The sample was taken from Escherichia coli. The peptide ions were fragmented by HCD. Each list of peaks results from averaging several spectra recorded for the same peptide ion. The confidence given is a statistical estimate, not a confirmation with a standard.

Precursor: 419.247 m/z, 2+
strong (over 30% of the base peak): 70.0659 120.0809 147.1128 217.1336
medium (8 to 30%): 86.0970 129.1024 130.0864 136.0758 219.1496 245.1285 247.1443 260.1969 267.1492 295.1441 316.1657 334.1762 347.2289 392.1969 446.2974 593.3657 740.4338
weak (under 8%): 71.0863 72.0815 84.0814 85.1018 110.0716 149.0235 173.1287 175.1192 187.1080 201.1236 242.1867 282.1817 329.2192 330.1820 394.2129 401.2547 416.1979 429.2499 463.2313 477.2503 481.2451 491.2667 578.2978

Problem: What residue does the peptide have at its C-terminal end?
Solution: Lysine, symbol K.

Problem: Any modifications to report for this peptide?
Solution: No modification to report.

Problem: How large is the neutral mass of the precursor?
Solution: By the relation M = (m/z − 1.00728) × 2, M is 836.479 Da.

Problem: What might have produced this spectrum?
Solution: PFFVSLK
Probability: 99%
Also possible: none

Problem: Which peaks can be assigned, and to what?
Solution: immonium P at 70.07, immonium V at 72.08, immonium K-17 at 84.08, immonium L/I at 86.10, immonium F at 120.08, y1-18 at 129.10, y1-17 at 130.09, y1 at 147.11, int. SL-28 at 173.13, int. VS at 187.11, int. SL at 201.12, a2 at 217.13, int. FV-28 at 219.15, y2-18 at 242.19, b2 at 245.13, int. FV at 247.14, y2 at 260.20, int. FF-28 at 267.15, int. FF at 295.14, int. FVS-18 at 316.17, y3-18 at 329.22, int. FVS at 334.18, y3 at 347.23, b3 at 392.20, int. FFV at 394.21, y4 at 446.30, int. FFVS at 481.25, b4 at 491.27, b5 at 578.30, y5 at 593.37, y6 at 740.43

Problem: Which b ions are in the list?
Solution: b2, b3, b4 and b5.